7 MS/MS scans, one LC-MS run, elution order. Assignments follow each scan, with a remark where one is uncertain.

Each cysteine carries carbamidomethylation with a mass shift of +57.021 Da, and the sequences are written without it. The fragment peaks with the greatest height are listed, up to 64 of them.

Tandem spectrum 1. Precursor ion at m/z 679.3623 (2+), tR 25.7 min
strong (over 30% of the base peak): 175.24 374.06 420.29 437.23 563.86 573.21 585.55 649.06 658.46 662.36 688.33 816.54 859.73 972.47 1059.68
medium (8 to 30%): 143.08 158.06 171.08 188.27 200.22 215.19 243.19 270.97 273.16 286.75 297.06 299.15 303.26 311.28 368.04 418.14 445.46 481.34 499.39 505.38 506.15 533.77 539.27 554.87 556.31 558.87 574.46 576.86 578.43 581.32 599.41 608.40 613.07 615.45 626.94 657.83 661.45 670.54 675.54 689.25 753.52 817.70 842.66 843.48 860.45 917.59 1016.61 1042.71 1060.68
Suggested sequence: VAQSIK[Carbamyl]DQAAQR (0.90)
PTMs: carbamylation on K6
Monoisotopic mass: 1356.7110 Da
Explained intensity: 40%
Stretches of unproven order: V1-A2
Assigned peaks: 143.08 is a2, 158.06 is y1-17, 171.08 is b2, 175.24 is y1, 299.15 is b3, 303.26 is y2, 368.04 is b4-18, 374.06 is y3, 445.46 is y4, 481.34 is b5-18, 499.39 is b5, 556.31 is y5-17, 573.21 is y5, 688.33 is y6, 689.25 is y6 iso1, 859.73 is y7, 972.47 is y8, 1059.68 is y9, 1060.68 is y9 iso1

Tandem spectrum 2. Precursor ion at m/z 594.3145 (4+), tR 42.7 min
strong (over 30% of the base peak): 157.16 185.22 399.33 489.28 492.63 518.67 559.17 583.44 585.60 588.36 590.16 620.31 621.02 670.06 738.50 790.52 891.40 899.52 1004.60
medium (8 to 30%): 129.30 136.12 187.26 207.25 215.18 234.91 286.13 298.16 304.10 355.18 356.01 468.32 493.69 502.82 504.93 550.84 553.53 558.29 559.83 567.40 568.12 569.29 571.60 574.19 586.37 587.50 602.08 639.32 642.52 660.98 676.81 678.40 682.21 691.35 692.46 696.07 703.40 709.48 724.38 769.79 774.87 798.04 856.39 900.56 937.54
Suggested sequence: no confident match

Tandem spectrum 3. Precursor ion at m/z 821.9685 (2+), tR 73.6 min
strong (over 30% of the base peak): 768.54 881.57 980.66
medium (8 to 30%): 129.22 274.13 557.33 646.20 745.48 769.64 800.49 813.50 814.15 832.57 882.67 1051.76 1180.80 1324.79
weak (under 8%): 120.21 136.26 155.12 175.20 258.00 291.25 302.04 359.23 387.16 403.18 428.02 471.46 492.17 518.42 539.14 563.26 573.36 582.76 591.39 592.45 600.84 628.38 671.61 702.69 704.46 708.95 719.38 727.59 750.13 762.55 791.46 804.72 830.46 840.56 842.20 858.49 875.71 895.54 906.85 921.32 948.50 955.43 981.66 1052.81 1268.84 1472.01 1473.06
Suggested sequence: [Carbamyl]-KFGSEAVIPGNIIVR (0.80); else K[Carbamyl]FGSEAVIPGNIIVR (0.10)
Too few site-determining ions to place the modification firmly.
Assigned peaks for the leading candidate: 120.21 is immonium F, 175.20 is y1, 274.13 is y2, 291.25 is a2, 359.23 is b3-17, 646.20 is b6-17, 671.61 is y6, 745.48 is b7-17, 762.55 is b7, 768.54 is y7, 769.64 is y7 iso1, 858.49 is b8-17, 881.57 is y8, 882.67 is y8 iso1, 980.66 is y9, 981.66 is y9 iso1, 1051.76 is y10, 1052.81 is y10 iso1, 1180.80 is y11, 1324.79 is y13, 1472.01 is y14, 1473.06 is y14 iso1

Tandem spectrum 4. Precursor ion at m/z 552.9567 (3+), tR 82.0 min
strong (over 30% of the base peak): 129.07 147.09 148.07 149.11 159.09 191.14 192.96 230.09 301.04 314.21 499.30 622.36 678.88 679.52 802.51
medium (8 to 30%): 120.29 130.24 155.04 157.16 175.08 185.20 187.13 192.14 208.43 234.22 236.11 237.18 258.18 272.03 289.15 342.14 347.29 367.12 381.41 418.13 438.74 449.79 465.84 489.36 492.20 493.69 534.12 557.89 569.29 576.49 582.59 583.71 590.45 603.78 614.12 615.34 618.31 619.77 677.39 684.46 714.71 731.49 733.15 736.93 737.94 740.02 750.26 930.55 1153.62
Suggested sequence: [Carbamyl]-DAAIEALKAEIAENR (0.90)
PTMs: carbamylation on the N-terminus
Monoisotopic mass: 1655.8479 Da
Explained intensity: 33%
Stretches of unproven order: A6-L7, E10-I11
Assigned peaks: 157.16 is y1-18, 159.09 is b1, 175.08 is y1, 230.09 is b2, 289.15 is y2, 301.04 is b3, 418.13 is y3, 465.84 is y8^2, 489.36 is y4, 557.89 is y10^2, 622.36 is y11^2, 678.88 is y12^2, 714.71 is y13^2, 731.49 is y6, 750.26 is y14^2, 802.51 is y7, 930.55 is y8

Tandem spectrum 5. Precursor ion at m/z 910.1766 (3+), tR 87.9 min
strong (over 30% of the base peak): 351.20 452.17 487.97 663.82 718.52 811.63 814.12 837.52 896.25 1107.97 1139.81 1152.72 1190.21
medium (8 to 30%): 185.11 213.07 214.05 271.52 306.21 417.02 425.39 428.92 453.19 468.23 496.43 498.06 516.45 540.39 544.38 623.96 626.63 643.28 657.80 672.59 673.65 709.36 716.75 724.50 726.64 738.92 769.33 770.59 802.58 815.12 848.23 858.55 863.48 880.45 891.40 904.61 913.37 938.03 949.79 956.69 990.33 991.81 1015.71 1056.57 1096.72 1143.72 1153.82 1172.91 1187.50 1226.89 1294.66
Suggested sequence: unassigned

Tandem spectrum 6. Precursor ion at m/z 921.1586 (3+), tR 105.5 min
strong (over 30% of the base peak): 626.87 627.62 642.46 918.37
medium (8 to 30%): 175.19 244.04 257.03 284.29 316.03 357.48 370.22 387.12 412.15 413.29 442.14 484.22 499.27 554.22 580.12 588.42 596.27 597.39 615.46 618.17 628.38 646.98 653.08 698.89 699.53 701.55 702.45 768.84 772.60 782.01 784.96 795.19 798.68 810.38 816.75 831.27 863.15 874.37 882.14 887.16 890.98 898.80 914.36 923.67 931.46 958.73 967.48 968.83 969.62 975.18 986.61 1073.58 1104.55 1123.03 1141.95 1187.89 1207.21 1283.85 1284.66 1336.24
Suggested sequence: not identified

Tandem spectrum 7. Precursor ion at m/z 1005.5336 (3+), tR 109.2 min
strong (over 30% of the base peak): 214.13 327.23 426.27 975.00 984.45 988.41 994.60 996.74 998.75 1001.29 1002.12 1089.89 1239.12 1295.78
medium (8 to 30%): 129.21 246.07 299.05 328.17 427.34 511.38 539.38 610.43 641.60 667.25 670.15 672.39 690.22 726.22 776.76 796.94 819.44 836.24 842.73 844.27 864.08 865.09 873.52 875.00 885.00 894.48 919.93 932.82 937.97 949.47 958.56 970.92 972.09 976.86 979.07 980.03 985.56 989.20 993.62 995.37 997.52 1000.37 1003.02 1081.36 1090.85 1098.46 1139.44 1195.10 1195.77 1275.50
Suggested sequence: [Carbamyl]-LGLVLAQVGETADIKVSDDEVNQALFAR (0.90)
PTMs: carbamylation on the N-terminus
Monoisotopic mass: 3013.5720 Da
Explained intensity: 34%
Stretches of unproven order: L1-G2, T11-A12, D13-K15, V16-D19, E20-V21, N22-F26, A27-R28
Assigned peaks: 129.21 is a1, 214.13 is b2, 246.07 is y2, 327.23 is b3, 426.27 is b4, 427.34 is b4 iso1, 511.38 is a5, 539.38 is b5, 610.43 is b6, 776.76 is b15^2, 819.44 is y7, 864.08 is y24^3, 894.48 is b9, 984.45 is b19^2, 996.74 is y18^2, 1089.89 is y20^2, 1098.46 is b21^2, 1139.44 is y21^2, 1195.77 is b12, 1239.12 is y23^2

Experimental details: Species sampled: Methylorubrum extorquens PA1. Recorded for this sample: strain: PA1; material: bacterial cells. Peptides were produced with trypsin as the protease. MS/MS on Orbitrap Fusion, fragmentation by HCD. Expect fragment mass errors of up to 0.5 m/z.